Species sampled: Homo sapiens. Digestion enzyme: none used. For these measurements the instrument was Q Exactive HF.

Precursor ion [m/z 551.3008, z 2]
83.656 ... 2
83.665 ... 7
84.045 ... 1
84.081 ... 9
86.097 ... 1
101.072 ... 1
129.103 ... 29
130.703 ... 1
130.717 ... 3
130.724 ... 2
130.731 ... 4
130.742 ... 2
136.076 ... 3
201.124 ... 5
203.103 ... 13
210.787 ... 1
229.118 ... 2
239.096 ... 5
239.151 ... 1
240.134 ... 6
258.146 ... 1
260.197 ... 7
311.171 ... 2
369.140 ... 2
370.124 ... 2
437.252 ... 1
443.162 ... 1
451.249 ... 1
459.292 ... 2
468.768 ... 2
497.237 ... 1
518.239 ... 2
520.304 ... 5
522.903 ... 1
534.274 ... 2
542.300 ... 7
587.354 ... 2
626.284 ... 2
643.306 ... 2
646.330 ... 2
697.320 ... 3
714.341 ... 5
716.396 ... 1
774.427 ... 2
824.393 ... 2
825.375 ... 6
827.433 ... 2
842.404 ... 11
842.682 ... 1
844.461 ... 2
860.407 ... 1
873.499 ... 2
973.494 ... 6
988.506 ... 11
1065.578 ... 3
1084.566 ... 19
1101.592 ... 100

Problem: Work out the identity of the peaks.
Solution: 1101.592 = prec | 842.404 = b7 | 84.081 = Imm-K-NH3 | 260.197 = y2 | 542.300 = prec-H2O++ | 240.134 = b2-H2O | 973.494 = y8 | 825.375 = b7-NH3 | 714.341 = b6 | 697.320 = b6-NH3 | 643.306 = b5 | 626.284 = b5-NH3 | 844.461 = y7 | 827.433 = y7-NH3 | 459.292 = y4 | 824.393 = b7-H2O | 587.354 = y5 | 497.237 = b4-H2O | 716.396 = y6 | 84.045 = Imm-E-H2O | 101.072 = Imm-Q | 258.146 = b2 | 86.097 = Imm-L/I

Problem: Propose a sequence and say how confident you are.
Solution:
1) KEQEQAQKL - 99%

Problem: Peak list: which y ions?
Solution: y2, y4, y5, y6, y7 and y8.